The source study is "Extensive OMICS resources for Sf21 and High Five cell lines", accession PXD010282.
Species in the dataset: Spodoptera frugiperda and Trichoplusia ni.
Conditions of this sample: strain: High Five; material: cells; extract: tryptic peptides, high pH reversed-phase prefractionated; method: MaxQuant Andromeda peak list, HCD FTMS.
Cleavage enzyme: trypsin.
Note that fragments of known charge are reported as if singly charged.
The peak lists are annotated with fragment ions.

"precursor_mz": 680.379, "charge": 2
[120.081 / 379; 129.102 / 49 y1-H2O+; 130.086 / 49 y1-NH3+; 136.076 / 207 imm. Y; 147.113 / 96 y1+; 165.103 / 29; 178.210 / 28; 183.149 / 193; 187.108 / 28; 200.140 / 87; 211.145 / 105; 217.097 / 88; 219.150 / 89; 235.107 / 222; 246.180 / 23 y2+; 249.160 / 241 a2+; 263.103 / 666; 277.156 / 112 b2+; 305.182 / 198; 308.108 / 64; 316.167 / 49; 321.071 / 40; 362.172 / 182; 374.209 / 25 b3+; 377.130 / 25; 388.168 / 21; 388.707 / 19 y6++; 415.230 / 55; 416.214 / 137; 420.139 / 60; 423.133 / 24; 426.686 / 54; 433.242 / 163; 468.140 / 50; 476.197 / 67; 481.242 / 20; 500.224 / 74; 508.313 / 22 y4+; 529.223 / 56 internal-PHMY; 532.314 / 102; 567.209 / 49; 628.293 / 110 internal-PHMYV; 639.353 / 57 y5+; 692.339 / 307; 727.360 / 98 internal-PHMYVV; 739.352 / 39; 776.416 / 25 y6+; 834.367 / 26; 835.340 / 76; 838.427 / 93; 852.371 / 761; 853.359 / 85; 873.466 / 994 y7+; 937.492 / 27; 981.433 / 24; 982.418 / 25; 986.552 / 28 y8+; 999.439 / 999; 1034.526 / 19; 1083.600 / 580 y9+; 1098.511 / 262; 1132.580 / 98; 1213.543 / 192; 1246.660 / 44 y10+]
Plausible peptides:
1. IYPLPHMYVVK (0.99)
Formula: C67H102N14O14S; Calculated mass: 1358.7421 Da; Observed mass: 1358.743 Da; Residues whose order the peaks leave open: Y8-V9